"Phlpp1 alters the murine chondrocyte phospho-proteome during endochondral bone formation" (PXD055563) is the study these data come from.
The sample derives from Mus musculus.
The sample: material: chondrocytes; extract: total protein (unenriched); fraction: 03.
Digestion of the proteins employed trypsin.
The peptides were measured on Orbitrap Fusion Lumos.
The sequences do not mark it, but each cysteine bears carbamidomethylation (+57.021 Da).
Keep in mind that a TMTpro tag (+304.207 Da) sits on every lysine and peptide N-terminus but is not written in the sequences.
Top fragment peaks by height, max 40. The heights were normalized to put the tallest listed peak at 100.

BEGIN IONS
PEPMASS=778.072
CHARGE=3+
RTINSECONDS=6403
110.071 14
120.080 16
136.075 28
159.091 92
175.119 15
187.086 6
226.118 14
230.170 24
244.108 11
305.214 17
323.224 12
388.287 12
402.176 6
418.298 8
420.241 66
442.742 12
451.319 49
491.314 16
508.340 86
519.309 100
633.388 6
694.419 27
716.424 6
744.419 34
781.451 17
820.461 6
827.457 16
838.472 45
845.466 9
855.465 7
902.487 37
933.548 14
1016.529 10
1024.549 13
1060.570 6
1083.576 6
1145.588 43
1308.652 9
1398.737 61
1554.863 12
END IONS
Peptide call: DVPQTGWGYWGSWGK 99%
Modified residues: only the fixed ones | Chemical formula: C98[13C]14H156N22[15N]4O28 | Calculated monoisotopic mass: 2331.1933 Da | Intensity explained: 76% | Cleavages seen: 12 of 14 | Protein: Protein FAM114A2 (Fam114a2, Q8VE88) | Position in protein: 73-87 | Measured neutral mass: 2331.194 Da | Stretches of unproven order: P3-Q4, W7-G8
Fragment assignments:
m/z 519.309: b2
m/z 159.091: W immonium
m/z 508.340: y2
m/z 420.241: b1
m/z 451.319: y1
m/z 838.472: y5
m/z 1145.588: b8
m/z 902.487: b6
m/z 744.419: b4
m/z 136.075: Y immonium
m/z 694.419: y3
m/z 305.214: cleaved tag
m/z 781.451: y4
m/z 827.457: b5-H2O
m/z 491.314: a2
m/z 226.118: internal-PQ
m/z 1024.549: y6
m/z 244.108: internal-GW
m/z 845.466: b5
m/z 1308.652: b9
m/z 716.424: a4
m/z 820.461: y5-H2O
m/z 402.176: internal-TGWG